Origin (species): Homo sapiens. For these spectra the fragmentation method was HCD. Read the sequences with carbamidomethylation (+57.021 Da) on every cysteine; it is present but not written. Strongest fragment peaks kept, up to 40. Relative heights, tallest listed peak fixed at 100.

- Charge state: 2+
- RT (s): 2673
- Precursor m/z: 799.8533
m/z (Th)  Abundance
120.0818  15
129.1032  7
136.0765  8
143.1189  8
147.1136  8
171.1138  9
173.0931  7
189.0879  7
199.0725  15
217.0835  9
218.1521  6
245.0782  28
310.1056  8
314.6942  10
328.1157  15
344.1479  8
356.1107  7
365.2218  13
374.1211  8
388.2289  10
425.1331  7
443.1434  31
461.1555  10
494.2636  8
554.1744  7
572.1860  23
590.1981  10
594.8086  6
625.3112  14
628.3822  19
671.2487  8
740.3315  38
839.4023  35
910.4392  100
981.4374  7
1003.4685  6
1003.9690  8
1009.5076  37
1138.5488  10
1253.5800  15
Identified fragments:
F immonium	120.0818
y1-H2O	129.1032
int. VA-CO	143.1189
y1	147.1136
int. VA	171.1138
a2	189.0879
b2-H2O	199.0725
b2	217.0835
y2	218.1521
int. ED	245.0782
b3-H2O	328.1157
int. DEV	344.1479
int. EDE-H2O	356.1107
y3	365.2218
int. EDE	374.1211
b4-H2O	443.1434
b4	461.1555
y4	494.2636
b5-H2O	572.1860
b5	590.1981
y5	625.3112
y6	740.3315
y7	839.4023
y8	910.4392
y9	1009.5076
y10	1138.5488
y11	1253.5800
Top candidate: ESEDEVAVDMEFAK
How sure: near certain
Next best: none close
Source protein: Eukaryotic translation initiation factor 3 subunit F (EIF3F, O00303)
Residues: 141-154
Order not fixed by the main ion series: E1-S2